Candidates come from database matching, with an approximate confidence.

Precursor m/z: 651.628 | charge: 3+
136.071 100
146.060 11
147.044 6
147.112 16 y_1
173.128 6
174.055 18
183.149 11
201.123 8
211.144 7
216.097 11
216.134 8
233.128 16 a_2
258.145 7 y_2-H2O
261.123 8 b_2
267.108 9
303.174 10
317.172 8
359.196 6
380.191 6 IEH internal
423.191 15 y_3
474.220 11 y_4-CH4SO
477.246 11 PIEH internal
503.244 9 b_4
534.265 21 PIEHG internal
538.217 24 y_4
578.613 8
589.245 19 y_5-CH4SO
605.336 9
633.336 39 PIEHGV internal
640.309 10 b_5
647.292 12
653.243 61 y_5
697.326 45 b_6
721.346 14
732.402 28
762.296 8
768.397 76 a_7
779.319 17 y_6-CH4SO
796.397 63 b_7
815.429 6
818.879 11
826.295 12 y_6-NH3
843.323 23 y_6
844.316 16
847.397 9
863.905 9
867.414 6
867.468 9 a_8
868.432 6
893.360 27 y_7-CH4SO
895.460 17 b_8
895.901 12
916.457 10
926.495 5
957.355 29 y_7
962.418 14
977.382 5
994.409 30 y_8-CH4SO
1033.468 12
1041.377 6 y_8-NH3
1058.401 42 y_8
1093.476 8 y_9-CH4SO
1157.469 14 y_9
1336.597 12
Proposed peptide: YPIEHGVVTNW[Trp->Kynurenin]DDM[Oxidation]EK
Assignment confidence: good, 90%
PTMs: oxidation to kynurenine on W11 and oxidation on M14; Theoretical neutral mass: 1951.8622 Da; Backbone bonds with an ion: 12 of 15; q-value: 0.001; From protein: Actin (SMACR_04416, A0A8S8ZT67); Organism: Sordaria macrospora; Residues the ladder does not order: Y1-P2, I3-E4, M14-E15

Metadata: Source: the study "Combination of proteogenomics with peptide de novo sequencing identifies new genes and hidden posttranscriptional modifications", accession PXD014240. The sample analysed here came from Sordaria macrospora. Protein cleavage by trypsin.